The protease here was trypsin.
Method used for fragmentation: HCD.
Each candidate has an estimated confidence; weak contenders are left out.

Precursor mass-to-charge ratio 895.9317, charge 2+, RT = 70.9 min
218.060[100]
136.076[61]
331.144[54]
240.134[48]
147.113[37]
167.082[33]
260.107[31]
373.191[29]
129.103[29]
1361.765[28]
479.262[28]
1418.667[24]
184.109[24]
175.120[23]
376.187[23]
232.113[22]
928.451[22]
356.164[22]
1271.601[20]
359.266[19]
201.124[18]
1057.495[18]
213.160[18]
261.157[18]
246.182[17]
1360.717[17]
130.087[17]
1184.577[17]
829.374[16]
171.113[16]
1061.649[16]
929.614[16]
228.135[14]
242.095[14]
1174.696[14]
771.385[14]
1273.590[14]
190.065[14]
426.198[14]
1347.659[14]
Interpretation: QMIFDVESAYQAFNK (almost certain)
Modifications: none
Calculated monoisotopic mass: 1789.8345 Da
Precursor error: +8.0 ppm
Intensity explained: 42%
Cleavages seen: 8 of 14
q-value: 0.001
Observed mass: 1789.849 Da
Order not shown by the fragments: Q1-M2, D5-V6, S8-Q11, A12-F13
Assignments: 147.113 is y1 +K | 261.157 is y2 +N | 479.262 is y4 +AF | 928.451 is y8 | 1057.495 is y9 +E | 1271.601 is y11 +DV | 1418.667 is y12 +F | 260.107 is b2 +QM | 373.191 is b3 +I | 129.103 is y1-H2O | 130.087 is y1-NH3 | 242.095 is b2-H2O | 356.164 is b3-NH3 | 232.113 is a2 | 376.187 is int(IFD) | 136.076 is imm Y